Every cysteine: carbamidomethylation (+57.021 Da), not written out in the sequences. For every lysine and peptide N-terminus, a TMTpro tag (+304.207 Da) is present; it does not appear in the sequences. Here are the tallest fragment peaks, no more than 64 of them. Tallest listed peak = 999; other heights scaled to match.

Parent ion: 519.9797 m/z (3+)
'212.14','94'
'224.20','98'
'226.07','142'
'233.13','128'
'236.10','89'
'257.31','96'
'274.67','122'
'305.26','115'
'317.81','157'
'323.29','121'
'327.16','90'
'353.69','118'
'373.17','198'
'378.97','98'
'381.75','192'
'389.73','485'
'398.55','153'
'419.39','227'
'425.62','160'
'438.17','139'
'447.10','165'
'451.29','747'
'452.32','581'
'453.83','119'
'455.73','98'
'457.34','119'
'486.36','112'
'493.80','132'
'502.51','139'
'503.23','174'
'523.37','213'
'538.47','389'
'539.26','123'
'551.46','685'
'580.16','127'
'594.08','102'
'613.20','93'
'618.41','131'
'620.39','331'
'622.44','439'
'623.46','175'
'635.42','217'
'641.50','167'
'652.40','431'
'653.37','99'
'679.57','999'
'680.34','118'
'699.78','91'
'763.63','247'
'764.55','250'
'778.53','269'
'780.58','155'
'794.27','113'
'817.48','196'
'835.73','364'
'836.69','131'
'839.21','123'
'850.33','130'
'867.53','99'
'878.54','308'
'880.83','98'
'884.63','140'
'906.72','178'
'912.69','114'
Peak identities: 451.29 (y1), 538.47 (y2), 652.40 (y3), 780.58 (y5), 551.46 (b2), 622.44 (b3), 679.57 (b4), 778.53 (b5), 389.73 (b5++), 835.73 (b6), 906.72 (b7), 453.83 (b7++), 523.37 (a2), 623.46 (b3 13C), 653.37 (y3 13C), 836.69 (b6 13C)
Rank 1: FVAGVGANSK (confidence 0.99)
Formula: C58[13C]14H118N14[15N]4O19
Calculated mass: 1556.9172 Da
Precursor error: +0.1 ppm
Bond coverage: 8 of 9
Taxon: Homo sapiens

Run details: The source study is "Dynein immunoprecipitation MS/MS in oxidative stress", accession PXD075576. Origin (species): Homo sapiens. Enzyme used for proteolysis: trypsin. Which instrument and fragmentation? Orbitrap Eclipse and HCD. Fragments were measured at unit resolution, so match them within 0.5 m/z.